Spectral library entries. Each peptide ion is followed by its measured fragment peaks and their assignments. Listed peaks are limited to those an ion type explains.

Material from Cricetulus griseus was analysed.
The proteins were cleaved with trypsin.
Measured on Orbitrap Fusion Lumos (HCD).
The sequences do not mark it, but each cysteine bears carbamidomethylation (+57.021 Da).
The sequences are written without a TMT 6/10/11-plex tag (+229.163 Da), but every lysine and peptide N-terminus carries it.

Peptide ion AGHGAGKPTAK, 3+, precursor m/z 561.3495
230.170	999	intact tag
273.213	95	a1
301.208	137	b1
358.230	141	b2
376.276	364	y1
447.313	128	y2
495.289	127	b3
519.317	307	b7^2
552.309	109	b4
594.380	190	y8^2
623.346	108	b5
645.414	705	y4
691.420	167	y10^2
Conf.: 99%

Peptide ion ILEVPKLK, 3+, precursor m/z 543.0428
230.170	999	intact tag
315.259	243	a1
343.255	369	b1
376.276	262	y1
456.338	231	b2
472.338	310	y4^2
489.360	156	y2
521.873	140	y5^2
569.884	75	b6^2
585.381	403	b3
642.936	247	y7^2
684.449	215	b4
943.669	295	y4
Conf.: 99%

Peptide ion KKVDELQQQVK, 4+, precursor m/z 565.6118
230.170	745	intact tag
376.277	999	y1
386.933	738	b4^3
429.946	557	b5^3
467.641	244	b6^3
475.344	634	y2
510.328	396	b7^3
553.014	197	b8^3
579.895	548	b4^2
586.377	186	y3-NH3
603.403	308	y3
644.416	575	b5^2
700.959	307	b6^2
714.436	174	y4-NH3
731.462	149	y4
764.988	319	b7^2
829.017	124	b8^2
Conf.: 99%

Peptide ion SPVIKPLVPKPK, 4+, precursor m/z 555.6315
211.144	117	int. PL
230.170	999	intact tag
289.207	157	a1
317.202	376	b1
376.276	327	y1
386.260	196	a2
455.318	127	y2-H2O
464.323	608	y4^2
473.328	693	y2
492.336	502	b5^2
513.324	151	b3
513.857	119	y5^2
583.066	109	b10^3
583.403	209	b10^3 isotope
597.405	271	b7^2
618.926	266	y7^2
626.411	213	b4
635.107	354	y11^3
646.939	319	b8^2
667.470	143	int. PVIK
927.639	509	y4
1236.843	151	y7
Conf.: 99%

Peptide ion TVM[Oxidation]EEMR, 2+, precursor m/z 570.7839
158.092	66	y1-NH3
175.119	176	y1
230.170	303	intact tag
289.133	58	y2-NH3
303.223	49	a1
306.160	284	y2
331.218	96	b1
402.292	214	a2
430.286	80	b2
435.202	56	y3
513.324	67	b3-CH4SO
538.784	999	precursor-CH4SO^2
546.235	33	y4-H2O
642.366	148	b4-CH4SO
647.282	47	y5-CH4SO
706.365	34	b4
746.350	63	y6-CH4SO
771.409	248	b5-CH4SO
835.406	30	b5
Conf.: 99%

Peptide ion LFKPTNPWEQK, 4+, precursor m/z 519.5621
159.092	68	Imm-W
230.170	409	intact tag
256.144	83	int. PW-CO
284.139	84	int. PW
343.255	72	b1
376.276	255	y1
424.294	492	b3^2
487.308	138	y2-NH3
504.335	263	y2
514.339	116	b5-H2O^2
523.344	193	b5^2
571.360	51	b6-H2O^2
580.366	999	b6^2
615.366	139	y3-H2O
628.892	47	b7^2
633.377	404	y3
670.412	80	int. KPTN
819.457	45	y4
Conf.: 99%